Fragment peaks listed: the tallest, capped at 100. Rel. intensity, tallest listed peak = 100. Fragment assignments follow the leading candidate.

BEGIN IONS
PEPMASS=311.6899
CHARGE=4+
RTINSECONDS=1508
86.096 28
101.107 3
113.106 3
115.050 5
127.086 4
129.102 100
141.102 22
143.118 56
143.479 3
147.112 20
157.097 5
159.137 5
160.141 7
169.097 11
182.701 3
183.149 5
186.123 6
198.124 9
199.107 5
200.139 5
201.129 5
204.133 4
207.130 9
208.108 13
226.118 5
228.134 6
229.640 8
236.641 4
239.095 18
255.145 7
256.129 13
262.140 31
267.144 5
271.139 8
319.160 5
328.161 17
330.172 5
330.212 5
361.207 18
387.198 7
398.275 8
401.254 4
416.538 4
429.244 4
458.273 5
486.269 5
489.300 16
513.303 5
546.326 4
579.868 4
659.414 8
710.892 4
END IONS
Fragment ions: y1 +K = 147.112, y2 +D = 262.140, y3 +V = 361.207, y4 +K = 489.300, y6 +GI = 659.414, y6^2 = 330.212, b3 +[+57.0215]-SKG = 330.172, b4 +G = 387.198, b5 +V = 486.269, y1-H2O = 129.102, y4-NH3^2 = 236.641, b2-H2O = 255.145, b2-NH3 = 256.129, a5 = 458.273, int. VGIK = 398.275, imm. L/I = 86.096, imm. K = 101.107
Likeliest peptide: [+57.0215]-SKGGVVGIKVDK - 50% / SK[+57.0215]GGVVGIKVDK - 20%
Same sequence; the site is what is uncertain.
Neutral mass: 1242.730 Da

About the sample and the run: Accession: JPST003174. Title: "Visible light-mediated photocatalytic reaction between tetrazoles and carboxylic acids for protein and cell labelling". Recorded for this sample: material: aldolase protein. Protein cleavage by trypsin. Frag. method: HCD.